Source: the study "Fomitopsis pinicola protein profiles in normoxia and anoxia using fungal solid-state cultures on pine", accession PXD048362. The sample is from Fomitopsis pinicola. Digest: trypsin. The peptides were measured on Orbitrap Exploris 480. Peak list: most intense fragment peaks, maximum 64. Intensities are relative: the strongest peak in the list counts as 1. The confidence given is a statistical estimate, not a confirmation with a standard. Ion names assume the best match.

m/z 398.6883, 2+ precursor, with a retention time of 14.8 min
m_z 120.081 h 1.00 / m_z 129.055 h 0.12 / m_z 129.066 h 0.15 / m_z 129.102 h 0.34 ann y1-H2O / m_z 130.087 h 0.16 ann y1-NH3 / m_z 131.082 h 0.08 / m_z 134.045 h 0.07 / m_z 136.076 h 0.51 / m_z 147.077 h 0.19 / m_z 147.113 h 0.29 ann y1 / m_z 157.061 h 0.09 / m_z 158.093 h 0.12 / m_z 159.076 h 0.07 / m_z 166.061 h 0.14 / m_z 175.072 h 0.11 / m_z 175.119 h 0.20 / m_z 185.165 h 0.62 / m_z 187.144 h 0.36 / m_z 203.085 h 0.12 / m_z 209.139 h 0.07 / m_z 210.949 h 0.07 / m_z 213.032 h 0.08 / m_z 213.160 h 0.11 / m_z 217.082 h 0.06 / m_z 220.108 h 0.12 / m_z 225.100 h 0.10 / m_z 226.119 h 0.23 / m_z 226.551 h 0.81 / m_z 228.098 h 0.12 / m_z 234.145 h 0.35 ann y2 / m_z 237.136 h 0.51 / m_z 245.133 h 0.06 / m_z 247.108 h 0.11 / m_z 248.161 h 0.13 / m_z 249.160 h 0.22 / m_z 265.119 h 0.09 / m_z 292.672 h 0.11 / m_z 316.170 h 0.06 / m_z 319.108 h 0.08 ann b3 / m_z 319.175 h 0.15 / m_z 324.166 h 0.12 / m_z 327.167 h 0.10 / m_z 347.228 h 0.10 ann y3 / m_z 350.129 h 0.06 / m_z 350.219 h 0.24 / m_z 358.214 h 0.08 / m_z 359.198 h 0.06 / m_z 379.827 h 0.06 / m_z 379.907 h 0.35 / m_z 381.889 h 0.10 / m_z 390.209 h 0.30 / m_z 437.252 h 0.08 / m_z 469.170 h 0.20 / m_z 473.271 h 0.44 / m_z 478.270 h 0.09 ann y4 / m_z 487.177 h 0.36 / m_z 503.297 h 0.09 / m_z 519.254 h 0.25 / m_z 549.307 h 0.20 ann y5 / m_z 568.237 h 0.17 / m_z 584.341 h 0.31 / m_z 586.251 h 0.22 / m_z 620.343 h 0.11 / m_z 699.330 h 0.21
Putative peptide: SC[Carbamidomethyl]AMISK
How sure: fairly confident
Molecular formula: C31H57N9O11S2 | Calculated monoisotopic mass: 795.3619 Da | Precursor error: +0.2 ppm | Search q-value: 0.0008 | Order taken from the database: S1-C2